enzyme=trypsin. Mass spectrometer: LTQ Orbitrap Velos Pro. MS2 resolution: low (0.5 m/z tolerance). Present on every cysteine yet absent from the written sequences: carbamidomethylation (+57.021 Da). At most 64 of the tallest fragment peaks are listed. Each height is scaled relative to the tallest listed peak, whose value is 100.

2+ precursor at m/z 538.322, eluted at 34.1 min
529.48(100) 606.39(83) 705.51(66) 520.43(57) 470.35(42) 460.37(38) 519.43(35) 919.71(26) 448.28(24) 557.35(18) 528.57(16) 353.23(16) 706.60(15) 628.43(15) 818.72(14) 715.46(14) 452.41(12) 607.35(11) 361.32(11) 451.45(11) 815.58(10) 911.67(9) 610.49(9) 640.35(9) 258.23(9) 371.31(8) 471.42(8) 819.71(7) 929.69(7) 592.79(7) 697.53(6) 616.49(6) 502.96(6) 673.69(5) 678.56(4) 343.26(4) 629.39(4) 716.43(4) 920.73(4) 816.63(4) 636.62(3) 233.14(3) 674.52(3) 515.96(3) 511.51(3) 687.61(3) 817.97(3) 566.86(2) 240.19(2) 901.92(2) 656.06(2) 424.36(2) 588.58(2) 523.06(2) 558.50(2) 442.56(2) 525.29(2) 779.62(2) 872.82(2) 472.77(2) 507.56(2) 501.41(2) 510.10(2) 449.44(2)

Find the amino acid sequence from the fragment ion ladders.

A precursor at m/z 538.322 with charge 2+ means a neutral mass of 1074.629 Da.

y ions read from the C-terminal end; the starting point is water plus a proton (19.018):
y(n) 361.32: +342.30 = possibly R + W (order not shown)
y(n) 448.28: +86.96 = S
y(n) 519.43: +71.15 = A
y(n) 606.39: +86.96 = S
y(n) 705.51: +99.12 = V
y(n) 818.72: +113.21 = L/I
y(n) 919.71: +100.99 = T
Subtracting the last y ion from MH+: 155.93 = possibly R, or G + V (order not shown)

b ions: N-terminus first, starting mass one proton (1.007):
b(n) 258.23: +257.22 = possibly A + W, or C(+57.02) + P, or E + K/Q, or R + T (order not shown)
b(n) 371.31: +113.08 = L/I
b(n) 470.35: +99.04 = V
b(n) 557.35: +87.00 = S
b(n) 628.43: +71.08 = A
b(n) 715.46: +87.03 = S
b(n) 929.69: +214.23 = possibly D + V, or L/I + T (order not shown)
The last b ion falls 127.94 short of MH+ minus water, which corresponds to K/Q

From these steps alone: <155.93>TLVSAS<214.23>(K/Q). L is written for L/I.

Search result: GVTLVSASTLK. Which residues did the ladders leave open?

155.93 = GV (calculated 156.090)
214.23 = TL (calculated 214.132)
The whole peptide comes to 1074.628 Da, against 1074.629 measured.

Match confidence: high, 99%
Assignments: y3 +TLK = 361.32, y4 +S = 448.28, y5 +A = 519.43, y6 +S = 606.39, y7 +V = 705.51, y8 +L = 818.72, y9 +T = 919.71, y9^2 = 460.37, b3 +GVT = 258.23, b4 +L = 371.31, b5 +V = 470.35, b6 +S = 557.35, b7 +A = 628.43, b8 +S = 715.46, b10 +TL = 929.69, y5-18 = 501.41, y9-18^2 = 451.45, b3-18 = 240.19, b5-18 = 452.41, b7-18 = 610.49, b8-18 = 697.53, b10-18 = 911.67, b4-18 or y7^2 = 353.23, parent-18^2 = 529.48, y4+i = 449.44, b5+i = 471.42, b6+i = 558.50, y6+i = 607.35, b7+i = 629.39, y7+i = 706.60, b8+i = 716.43, y8+i = 819.71, y9+i = 920.73